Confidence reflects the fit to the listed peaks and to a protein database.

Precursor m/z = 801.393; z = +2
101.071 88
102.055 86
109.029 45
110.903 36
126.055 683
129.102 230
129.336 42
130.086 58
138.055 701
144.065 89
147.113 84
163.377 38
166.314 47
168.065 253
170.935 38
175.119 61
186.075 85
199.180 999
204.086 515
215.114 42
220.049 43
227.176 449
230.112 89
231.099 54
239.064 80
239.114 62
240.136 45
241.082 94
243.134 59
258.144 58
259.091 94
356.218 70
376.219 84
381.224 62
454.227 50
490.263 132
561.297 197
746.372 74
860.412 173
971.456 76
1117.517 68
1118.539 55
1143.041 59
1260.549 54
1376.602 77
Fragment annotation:
147.113	y1
376.219	y3
490.263	y4
561.297	y5
746.372	y7
860.412	y8
1117.517	y10
227.176	b2
356.218	b3
129.102	y1-H2O
130.086	y1-NH3
258.144	y2-NH3
971.456	y9-NH3
199.180	a2
101.071	Imm-Q
102.055	Imm-E
Leading candidate: IIEEEQNNAANTQK, 99%
Chemical formula: C65H108N20O27
Theoretical neutral mass: 1600.7693 Da
Matched intensity: 44%
Cleavages seen: 9 of 13
Measured neutral mass: 1600.771 Da
Order not shown by the fragments: E5-Q6, N8-A9, T12-Q13

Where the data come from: The sample was prepared from Homo sapiens. Recorded for this sample: run type: fraction series; material: post-mortem brain tissue; clinical group: dementia; fraction: ERLIC fraction 11. Frag. method: HCD.